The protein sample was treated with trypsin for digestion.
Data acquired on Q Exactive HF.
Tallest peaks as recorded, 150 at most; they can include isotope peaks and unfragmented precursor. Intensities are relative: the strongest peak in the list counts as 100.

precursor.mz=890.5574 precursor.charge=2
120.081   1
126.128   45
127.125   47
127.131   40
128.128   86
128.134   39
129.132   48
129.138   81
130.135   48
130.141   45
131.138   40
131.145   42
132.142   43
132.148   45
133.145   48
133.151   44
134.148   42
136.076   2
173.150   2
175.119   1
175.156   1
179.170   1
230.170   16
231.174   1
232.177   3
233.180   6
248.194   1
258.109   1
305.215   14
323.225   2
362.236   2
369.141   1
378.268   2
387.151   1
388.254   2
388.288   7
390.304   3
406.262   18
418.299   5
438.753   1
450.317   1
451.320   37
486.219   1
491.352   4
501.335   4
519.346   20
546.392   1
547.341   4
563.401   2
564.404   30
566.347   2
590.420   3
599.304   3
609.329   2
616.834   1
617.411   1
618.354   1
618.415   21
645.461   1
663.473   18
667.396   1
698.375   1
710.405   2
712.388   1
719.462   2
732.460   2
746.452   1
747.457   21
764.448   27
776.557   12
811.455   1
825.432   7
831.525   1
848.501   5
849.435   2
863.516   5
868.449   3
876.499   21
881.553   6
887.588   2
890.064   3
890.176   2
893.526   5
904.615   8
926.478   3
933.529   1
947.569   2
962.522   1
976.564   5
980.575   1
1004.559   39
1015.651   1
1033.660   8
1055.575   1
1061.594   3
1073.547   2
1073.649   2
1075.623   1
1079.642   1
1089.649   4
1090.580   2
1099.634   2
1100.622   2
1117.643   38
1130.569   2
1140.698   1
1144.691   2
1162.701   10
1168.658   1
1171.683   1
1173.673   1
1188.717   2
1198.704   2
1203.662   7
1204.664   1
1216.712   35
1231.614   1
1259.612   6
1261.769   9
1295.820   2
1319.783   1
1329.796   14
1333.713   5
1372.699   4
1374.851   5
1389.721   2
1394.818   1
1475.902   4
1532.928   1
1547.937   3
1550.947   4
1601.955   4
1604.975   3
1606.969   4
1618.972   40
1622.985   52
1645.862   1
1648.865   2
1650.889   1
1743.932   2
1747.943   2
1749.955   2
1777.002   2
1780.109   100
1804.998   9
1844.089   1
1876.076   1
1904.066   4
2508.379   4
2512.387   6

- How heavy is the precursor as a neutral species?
  1779.100 Da, from (m/z − 1.00728) × 2.

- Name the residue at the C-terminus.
  Lysine, written K.

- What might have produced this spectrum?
  (+304.21)-TIVEEQLVLK(+304.21)
Confidence in the match: near certain, 99%

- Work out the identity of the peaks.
  451.320 y1 +K(+304.21) | 564.404 y2 +L | 663.473 y3 +V | 776.557 y4 +L | 904.615 y5 +Q | 1033.660 y6 +E | 1162.701 y7 +E | 1261.769 y8 +V | 1374.851 y9 +I | 406.262 b1 +(+304.21)-T | 519.346 b2 +I | 618.415 b3 +V | 747.457 b4 +E | 876.499 b5 +E | 1004.559 b6 +Q | 1117.643 b7 +L | 1216.712 b8 +V | 1329.796 b9 +L | 546.392 y2-H2O | 645.461 y3-H2O | 887.588 y5-NH3 | 1015.651 y6-H2O | 1144.691 y7-H2O | 501.335 b2-H2O | 1099.634 b7-H2O | 1100.622 b7-NH3 | 1198.704 b8-H2O | 378.268 a1 | 491.352 a2 | 590.420 a3 | 719.462 a4 | 848.501 a5 | 976.564 a6 | 1089.649 a7 | 1188.717 a8 | 881.553 parent-H2O++ | 1780.109 parent | 258.109 internal EQ | 369.141 internal EEQ-H2O | 387.151 internal EEQ | 486.219 internal VEEQ | 305.215 whole tag | 126.128 reporter | 127.125 reporter | 127.131 reporter | 128.128 reporter | 128.134 reporter | 129.132 reporter | 129.138 reporter | 130.135 reporter | 130.141 reporter | 131.138 reporter | 131.145 reporter | 132.142 reporter | 132.148 reporter | 133.145 reporter | 133.151 reporter | 134.148 reporter

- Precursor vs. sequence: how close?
  Calculation gives m/z 890.5574, hence an error of 0.0 ppm.

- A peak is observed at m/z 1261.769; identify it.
  mz=1261.769; ion=y8; description=the last 8 residues (VEEQLVLK), charge 1+

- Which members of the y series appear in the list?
  y1, y2, y3, y4, y5, y6, y7, y8 and y9.

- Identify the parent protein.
  Complex I assembly factor ACAD9, mitochondrial (Acad9, B1WC61), residues 526 to 535; it is shared, with other genes numbering 1.